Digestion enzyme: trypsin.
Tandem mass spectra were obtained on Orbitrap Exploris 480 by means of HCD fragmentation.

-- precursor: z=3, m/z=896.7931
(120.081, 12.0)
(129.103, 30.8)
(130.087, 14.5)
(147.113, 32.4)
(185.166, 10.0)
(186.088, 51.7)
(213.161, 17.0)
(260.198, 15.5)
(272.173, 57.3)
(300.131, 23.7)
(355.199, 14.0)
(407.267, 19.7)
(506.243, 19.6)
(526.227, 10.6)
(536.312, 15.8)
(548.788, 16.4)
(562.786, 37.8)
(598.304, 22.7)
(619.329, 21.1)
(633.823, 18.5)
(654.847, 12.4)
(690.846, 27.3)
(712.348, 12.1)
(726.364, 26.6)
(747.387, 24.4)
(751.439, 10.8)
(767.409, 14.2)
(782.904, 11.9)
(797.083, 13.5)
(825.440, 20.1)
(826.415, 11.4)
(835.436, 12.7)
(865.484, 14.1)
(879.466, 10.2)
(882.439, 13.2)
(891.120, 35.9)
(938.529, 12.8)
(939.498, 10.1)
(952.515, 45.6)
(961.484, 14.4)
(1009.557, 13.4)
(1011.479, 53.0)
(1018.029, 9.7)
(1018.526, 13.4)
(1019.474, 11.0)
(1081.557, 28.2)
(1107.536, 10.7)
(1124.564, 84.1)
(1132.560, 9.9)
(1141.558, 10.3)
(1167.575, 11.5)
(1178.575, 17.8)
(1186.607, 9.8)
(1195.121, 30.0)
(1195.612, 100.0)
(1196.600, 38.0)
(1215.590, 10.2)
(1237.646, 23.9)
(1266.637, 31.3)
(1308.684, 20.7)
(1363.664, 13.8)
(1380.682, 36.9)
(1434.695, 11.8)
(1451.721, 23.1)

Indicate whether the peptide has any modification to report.
No, there is none to report.

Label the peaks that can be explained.
120.081 immonium F, 129.103 y1-H2O, 130.087 y1-NH3, 147.113 y1, 186.088 b2, 260.198 y2, 300.131 b3, 355.199 int(PEK), 407.267 y3, 506.243 b9²⁺, 526.227 b5, 536.312 y4, 562.786 b10²⁺, 598.304 y10²⁺, 619.329 b11²⁺, 633.823 y11²⁺, 654.847 b12²⁺, 690.846 y12²⁺, 726.364 y13²⁺, 747.387 b14²⁺, 751.439 y6, 767.409 b7, 782.904 y14²⁺, 797.083 y21³⁺, 865.484 y7, 882.439 b8, 891.120 precursor-NH3³⁺, 952.515 y8, 961.484 y17²⁺, 1011.479 b9, 1018.029 y18²⁺, 1018.526 y18²⁺ isotope, 1081.557 y9, 1107.536 b10-NH3, 1124.564 b10, 1141.558 b21²⁺, 1178.575 y10-NH3, 1186.607 y21-NH3²⁺, 1195.121 y21²⁺, 1195.612 y10, 1237.646 b11, 1266.637 y11, 1308.684 b12, 1363.664 y12-NH3, 1380.682 y12, 1434.695 y13-NH3, 1451.721 y13

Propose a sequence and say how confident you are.
ANNPEKIDELLANANESNSKEFLK (confidence 0.99)